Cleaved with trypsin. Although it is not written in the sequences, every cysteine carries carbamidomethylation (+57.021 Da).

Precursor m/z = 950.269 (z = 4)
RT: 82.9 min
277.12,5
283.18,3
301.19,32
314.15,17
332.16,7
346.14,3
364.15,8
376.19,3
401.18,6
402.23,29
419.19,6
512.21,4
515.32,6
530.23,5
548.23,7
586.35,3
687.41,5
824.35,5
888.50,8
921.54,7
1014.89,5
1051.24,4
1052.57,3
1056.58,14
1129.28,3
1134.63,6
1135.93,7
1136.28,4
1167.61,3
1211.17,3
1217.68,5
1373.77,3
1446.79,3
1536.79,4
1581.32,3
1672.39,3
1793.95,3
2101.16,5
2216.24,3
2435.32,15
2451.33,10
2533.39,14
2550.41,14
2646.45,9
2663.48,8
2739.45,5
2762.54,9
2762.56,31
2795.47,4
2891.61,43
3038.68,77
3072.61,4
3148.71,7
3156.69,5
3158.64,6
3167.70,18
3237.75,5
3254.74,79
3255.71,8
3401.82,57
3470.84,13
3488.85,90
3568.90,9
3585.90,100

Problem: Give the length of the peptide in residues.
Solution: The peptide is 35 residues long.

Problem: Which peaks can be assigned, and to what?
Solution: 301.19 y3 | 402.23 y4 | 515.32 y5 | 586.35 y6 | 687.41 y7 | 888.50 y17 2+ | 2451.33 y23 | 2550.41 y24 | 2663.48 y25 | 2762.56 y26 | 2891.61 y27 | 3038.68 y28 | 3167.70 y29 | 1056.58 y29 3+ | 3254.74 y30 | 3401.82 y31 | 3488.85 y32 | 3585.90 y33 | 283.18 y3-H2O | 2216.24 y21-NH3 | 2533.39 y24-NH3 | 2646.45 y25-NH3 | 3470.84 y32-H2O | 3568.90 y33-NH3 | 277.12 internal-EF | 314.15 internal-PSF-H2O | 332.16 internal-PSF | 346.14 internal-FSE-H2O | 364.15 internal-FSE | 376.19 internal-FEV | 419.19 internal-PSFS | 548.23 internal-PSFSE

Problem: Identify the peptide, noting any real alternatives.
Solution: IVPSFSEFEVLVSMLTRSAVGQRLTSYITALTGPK - secure, 99%

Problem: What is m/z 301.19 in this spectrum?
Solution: m/z 301.19 is due to y3, that is, the last 3 residues (GPK), charge 1+.

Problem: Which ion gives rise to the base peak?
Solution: At m/z 3585.90: y33, corresponding to the last 33 residues (PSFSEFEVLVSMLTRSAVGQRLTSYITALTGPK), charge 1+.

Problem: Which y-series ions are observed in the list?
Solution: y3, y4, y5, y6, y7, y17, y23, y24, y25, y26, y27, y28, y29, y30, y31, y32 and y33.

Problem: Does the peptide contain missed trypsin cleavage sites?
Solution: The sequence shows 2: after R17 and R23.